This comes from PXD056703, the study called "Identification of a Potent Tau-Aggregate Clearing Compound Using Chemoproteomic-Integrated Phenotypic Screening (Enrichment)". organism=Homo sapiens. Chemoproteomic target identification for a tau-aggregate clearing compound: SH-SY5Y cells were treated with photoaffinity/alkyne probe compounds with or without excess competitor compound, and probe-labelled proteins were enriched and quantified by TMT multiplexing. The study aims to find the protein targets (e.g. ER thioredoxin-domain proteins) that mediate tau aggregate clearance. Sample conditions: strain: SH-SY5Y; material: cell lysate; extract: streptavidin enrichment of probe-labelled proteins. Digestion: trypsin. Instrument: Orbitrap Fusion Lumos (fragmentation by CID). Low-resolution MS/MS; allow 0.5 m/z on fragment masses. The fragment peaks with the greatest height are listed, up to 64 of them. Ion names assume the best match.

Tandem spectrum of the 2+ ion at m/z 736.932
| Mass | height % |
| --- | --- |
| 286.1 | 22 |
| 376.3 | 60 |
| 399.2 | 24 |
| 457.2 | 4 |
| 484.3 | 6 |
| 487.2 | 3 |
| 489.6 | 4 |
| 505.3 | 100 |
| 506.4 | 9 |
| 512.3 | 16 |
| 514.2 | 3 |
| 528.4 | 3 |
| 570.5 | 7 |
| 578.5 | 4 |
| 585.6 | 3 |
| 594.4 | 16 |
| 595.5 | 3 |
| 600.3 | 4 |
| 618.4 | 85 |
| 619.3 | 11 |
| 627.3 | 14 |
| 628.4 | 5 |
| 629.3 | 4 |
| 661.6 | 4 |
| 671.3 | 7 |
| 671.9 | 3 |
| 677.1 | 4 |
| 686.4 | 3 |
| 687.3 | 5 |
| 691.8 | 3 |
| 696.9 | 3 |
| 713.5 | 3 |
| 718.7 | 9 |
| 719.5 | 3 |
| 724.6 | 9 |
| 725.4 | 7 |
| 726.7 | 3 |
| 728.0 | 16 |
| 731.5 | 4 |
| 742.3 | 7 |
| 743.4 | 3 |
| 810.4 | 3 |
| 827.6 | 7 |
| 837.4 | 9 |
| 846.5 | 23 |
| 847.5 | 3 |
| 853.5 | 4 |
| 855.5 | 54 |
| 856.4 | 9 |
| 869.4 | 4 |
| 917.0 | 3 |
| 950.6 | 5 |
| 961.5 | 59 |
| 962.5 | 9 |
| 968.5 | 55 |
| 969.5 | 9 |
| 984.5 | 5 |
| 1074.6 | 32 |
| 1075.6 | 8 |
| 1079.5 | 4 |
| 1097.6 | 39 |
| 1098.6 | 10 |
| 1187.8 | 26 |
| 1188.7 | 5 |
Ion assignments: y1 (376.3), y2 (505.3), y3 (618.4), y4 (731.5), y5 (846.5), y6 (961.5), y7 (1074.6), y8 (1187.8), y8(2+) (594.4), y9(2+) (687.3), b2 (286.1), b3 (399.2), b4 (512.3), b5 (627.3), b6 (742.3), b7 (855.5), b8 (968.5), b9 (1097.6), y2-18 (487.2), y3-18 (600.3), y4-18 (713.5), b7-18 (837.4), b8-18 (950.6), b9-18 (1079.5), a4 (484.3), prec-18(2+) (728.0), y2 iso1 (506.4), y3 iso1 (619.3), b5 iso1 (628.4), b6 iso1 (743.4), y5 iso1 (847.5), b7 iso1 (856.4), y6 iso1 (962.5), b8 iso1 (969.5), y7 iso1 (1075.6), b9 iso1 (1098.6), y8 iso1 (1188.7)
Candidates, best first: {"VWLIDDILEK(+229.16)": "confident"}
Formula: C67[13C]4H114N13[15N]O19
Bond coverage: 9 of 9
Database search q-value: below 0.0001
Protein match: Pseudouridylate synthase 1 homolog (PUS1, Q9Y606)
Species: Homo sapiens
Measured neutral mass: 1471.849 Da
Order not fixed by the main ion series: none